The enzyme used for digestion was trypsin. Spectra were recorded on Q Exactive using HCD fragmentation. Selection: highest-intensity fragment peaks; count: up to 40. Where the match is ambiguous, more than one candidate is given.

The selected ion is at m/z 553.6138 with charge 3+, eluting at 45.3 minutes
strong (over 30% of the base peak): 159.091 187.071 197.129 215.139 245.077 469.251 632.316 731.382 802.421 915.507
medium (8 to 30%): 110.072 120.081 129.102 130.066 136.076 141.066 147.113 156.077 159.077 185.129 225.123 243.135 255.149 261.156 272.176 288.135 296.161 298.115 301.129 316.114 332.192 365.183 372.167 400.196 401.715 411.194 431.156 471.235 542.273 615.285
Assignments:
ion	m/z
y1 +K	147.113
y2 +N	261.156
y3 +A	332.192
y4 +H	469.251
y5 +Y	632.316
y6 +V	731.382
y7 +A	802.421
y7²⁺	401.715
y8 +L	915.507
b2 +EL	243.135
y1-H2O	129.102
y5-NH3	615.285
b2-H2O	225.123
b3-H2O	296.161
a2	215.139
internal-AD-CO	159.077
internal-LA	185.129
internal-AD	187.071
internal-DE	245.077
internal-YH	301.129
internal-ADE	316.114
internal-YHA	372.167
internal-VYH	400.196
internal-DEW	431.156
internal-AVYH	471.235
Imm-H	110.072
Imm-Y	136.076
Imm-W	159.091
Peptide candidates:
#1 ELADEWLAVYHANK: 0.99
Formula: C76H111N19O23; Theoretical neutral mass: 1657.8100 Da; Bonds covered: 9 of 13; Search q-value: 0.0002